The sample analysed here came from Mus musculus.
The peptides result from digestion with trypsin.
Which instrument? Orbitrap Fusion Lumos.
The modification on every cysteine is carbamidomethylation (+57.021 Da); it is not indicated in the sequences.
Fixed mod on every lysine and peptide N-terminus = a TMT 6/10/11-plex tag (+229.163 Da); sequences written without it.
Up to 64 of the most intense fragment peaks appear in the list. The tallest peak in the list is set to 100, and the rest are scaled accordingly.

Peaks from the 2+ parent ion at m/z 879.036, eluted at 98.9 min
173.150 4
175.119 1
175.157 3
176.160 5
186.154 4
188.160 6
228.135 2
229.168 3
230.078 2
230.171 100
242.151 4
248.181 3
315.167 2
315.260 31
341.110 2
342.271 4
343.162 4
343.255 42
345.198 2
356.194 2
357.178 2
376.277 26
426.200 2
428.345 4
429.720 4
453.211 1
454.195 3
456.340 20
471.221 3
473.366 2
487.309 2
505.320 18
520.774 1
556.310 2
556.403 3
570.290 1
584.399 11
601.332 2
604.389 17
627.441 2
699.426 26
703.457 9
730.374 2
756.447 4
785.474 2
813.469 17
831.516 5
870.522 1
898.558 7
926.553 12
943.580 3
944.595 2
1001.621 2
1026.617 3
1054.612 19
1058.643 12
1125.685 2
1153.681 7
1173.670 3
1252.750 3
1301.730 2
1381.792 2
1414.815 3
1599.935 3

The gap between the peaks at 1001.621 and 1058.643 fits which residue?
The observed gap, 57.022, agrees with the residue mass of glycine (G), 57.021.

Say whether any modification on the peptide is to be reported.
No reportable modification.

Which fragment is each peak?
y1 = 376.277; y2 = 505.320; y3 = 604.389; y4 = 703.457; y5 = 831.516; y6 = 944.595; y7 = 1001.621; y8 = 1058.643; y9 = 1173.670; y10 = 1301.730; y11 = 1414.815; b1 = 343.255; b2 = 456.340; b3 = 584.399; b4 = 699.426; b5 = 756.447; b6 = 813.469; b7 = 926.553; b8 = 1054.612; b9 = 1153.681; b10 = 1252.750; b11 = 1381.792; y2-H2O = 487.309; a1 = 315.260; a2 = 428.345; a3 = 556.403; a6 = 785.474; a7 = 898.558; a8 = 1026.617; a9 = 1125.685; prec-NH3 2+ = 870.522; int. QV = 228.135; int. DGG = 230.078; int. LQ = 242.151; int. DGGL = 343.162; int. GGLQ = 356.194; int. LQD = 357.178; whole tag = 230.171

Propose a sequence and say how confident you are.
1) ILQDGGLQVVEK (prob. 99%)

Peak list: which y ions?
y1, y2, y3, y4, y5, y6, y7, y8, y9, y10 and y11.

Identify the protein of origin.
D-3-phosphoglycerate dehydrogenase (Phgdh, Q61753), residues 22 to 33.

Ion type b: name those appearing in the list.
b1, b2, b3, b4, b5, b6, b7, b8, b9, b10 and b11.

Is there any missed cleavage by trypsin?
None.